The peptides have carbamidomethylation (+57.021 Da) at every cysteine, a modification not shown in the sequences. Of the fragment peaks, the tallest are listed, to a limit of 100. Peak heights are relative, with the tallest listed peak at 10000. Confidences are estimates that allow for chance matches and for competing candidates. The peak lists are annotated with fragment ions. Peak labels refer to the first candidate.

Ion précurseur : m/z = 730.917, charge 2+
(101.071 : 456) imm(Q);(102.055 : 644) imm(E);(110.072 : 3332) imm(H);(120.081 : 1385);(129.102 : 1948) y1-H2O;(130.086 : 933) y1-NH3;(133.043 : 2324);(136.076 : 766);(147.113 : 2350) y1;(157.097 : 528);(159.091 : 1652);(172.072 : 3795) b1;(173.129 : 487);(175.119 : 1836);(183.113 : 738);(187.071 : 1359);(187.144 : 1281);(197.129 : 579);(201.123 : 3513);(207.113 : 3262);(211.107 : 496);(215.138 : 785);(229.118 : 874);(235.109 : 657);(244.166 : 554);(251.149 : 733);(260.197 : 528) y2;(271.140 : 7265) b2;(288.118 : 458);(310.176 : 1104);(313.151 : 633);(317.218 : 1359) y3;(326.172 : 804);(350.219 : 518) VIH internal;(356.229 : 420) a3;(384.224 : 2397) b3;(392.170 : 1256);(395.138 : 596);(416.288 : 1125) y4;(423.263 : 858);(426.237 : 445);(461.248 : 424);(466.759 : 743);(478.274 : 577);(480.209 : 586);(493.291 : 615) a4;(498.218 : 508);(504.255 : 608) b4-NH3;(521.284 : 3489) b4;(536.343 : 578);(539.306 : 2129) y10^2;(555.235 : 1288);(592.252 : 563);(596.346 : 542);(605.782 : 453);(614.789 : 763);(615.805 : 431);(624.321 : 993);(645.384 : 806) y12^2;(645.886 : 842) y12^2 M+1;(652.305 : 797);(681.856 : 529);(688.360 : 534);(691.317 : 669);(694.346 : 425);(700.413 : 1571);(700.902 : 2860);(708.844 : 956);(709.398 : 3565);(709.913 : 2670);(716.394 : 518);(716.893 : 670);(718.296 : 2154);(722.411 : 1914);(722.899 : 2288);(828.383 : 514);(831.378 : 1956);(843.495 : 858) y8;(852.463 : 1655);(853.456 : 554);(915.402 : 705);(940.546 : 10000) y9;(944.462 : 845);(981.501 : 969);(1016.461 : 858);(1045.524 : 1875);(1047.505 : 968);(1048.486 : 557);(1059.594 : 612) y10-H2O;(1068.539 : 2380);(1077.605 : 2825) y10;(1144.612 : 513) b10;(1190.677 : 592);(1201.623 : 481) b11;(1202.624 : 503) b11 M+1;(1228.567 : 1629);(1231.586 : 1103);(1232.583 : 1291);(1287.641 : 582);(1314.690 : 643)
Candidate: [+43.0058]-QVIHPGLQEVGLK - 99%
Modifications: carbamylation on the N-terminus
Backbone bonds with an ion: 9 of 12
Protein's organism: Homo sapiens
Observed mass: 1459.819 Da
Residues the ladder does not order: G6-E9

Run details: organism=Homo sapiens. Recorded for this sample: strain: U2OS; treatment: untreated; time: 0 h; extract: His10-SUMO-2 conjugate purification (denaturing). Proteins were subjected to digestion with trypsin. Spectra were acquired by HCD fragmentation.